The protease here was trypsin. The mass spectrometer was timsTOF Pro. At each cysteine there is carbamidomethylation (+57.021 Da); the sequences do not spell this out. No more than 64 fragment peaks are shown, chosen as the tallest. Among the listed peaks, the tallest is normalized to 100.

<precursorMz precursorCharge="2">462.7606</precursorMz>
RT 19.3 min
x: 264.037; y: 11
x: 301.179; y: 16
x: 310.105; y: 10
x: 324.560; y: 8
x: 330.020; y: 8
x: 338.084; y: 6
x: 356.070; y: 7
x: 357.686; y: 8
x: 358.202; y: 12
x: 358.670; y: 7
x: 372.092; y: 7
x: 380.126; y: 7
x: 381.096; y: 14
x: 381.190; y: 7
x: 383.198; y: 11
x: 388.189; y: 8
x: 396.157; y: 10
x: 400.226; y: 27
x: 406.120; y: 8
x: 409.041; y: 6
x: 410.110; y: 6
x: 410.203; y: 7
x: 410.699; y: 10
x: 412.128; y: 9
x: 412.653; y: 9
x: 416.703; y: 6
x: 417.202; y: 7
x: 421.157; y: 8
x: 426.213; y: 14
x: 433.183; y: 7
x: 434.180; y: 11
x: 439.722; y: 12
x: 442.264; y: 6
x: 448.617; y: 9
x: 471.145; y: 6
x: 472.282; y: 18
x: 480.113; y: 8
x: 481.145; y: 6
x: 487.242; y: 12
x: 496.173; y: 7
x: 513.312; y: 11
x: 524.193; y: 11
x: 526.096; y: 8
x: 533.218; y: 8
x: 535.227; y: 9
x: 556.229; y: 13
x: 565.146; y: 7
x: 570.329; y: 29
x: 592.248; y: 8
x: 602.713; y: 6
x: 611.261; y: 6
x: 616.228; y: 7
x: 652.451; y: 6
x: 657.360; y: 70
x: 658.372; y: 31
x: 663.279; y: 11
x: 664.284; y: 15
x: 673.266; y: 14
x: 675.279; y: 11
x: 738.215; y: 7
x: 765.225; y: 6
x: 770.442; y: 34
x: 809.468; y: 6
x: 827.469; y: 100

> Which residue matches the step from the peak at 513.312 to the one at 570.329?
The separation is 57.017, consistent with glycine (G) at residue mass 57.021.

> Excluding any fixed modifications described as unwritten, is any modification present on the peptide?
No, none.

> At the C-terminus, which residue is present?
R, arginine.

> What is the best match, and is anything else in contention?
PGLSGLPQR
Match probability: 99%

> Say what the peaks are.
y(3)-NH3 383.198
y(3) 400.226
y(4) 513.312
y(5) 570.329
y(6) 657.360
y(7) 770.442
y(8) 827.469

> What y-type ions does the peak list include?
y3, y4, y5, y6, y7 and y8.

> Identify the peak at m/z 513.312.
Identity of m/z 513.312: y(4) - the last 4 residues (LPQR), charge 1+.